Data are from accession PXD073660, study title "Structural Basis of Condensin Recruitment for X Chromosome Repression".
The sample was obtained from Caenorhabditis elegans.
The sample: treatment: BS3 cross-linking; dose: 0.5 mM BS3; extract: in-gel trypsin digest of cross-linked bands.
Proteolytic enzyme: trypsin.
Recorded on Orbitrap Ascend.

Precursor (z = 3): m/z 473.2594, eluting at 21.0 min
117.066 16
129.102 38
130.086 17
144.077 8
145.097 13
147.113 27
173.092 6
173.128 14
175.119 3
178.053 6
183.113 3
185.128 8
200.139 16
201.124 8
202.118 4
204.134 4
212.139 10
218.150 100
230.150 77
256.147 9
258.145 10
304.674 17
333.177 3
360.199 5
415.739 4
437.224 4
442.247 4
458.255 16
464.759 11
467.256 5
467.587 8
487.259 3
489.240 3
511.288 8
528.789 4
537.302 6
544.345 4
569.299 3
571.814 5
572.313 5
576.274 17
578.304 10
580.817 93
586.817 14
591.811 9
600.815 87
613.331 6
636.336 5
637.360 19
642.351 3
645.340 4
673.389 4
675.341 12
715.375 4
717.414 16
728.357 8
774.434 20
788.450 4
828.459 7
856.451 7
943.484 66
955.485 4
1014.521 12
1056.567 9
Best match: [Carbamidomethyl]-SLSKDREVLDAK
Match probability: 0.85
Also possible: other (0.15)
Molecular formula: C59H104N18O22 | Calculated monoisotopic mass: 1416.7573 Da | Error: -0.6 ppm | Matched intensity: 61% | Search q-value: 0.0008 | Protein: Mitotic chromosome and X-chromosome-associated protein mix-1 (mix-1, Q09591) | Position in protein: 336-347 | Taxon: Caenorhabditis elegans | Neutral mass: 1416.756 Da | Residues whose order the peaks leave open: K4-D5, R6-E7, V8-L9
What each peak is:
* 117.066 = a1
* 129.102 = y1-18
* 130.086 = y1-17
* 147.113 = y1
* 200.139 = y2-18
* 201.124 = y2-17
* 218.150 = y2
* 230.150 = a2
* 258.145 = b2
* 333.177 = y3
* 415.739 = y7^2
* 437.224 = b7^2
* 467.256 = p-18^3
* 467.587 = p-17^3
* 487.259 = internal SKDR
* 528.789 = y9-17^2
* 537.302 = y9^2
* 571.814 = y10-18^2
* 572.313 = y10-18^2 isotope
* 580.817 = y10^2
* 591.811 = b10-18^2
* 600.815 = b10^2
* 636.336 = b11^2
* 637.360 = y11^2
* 955.485 = b8-17
* 1056.567 = y9-17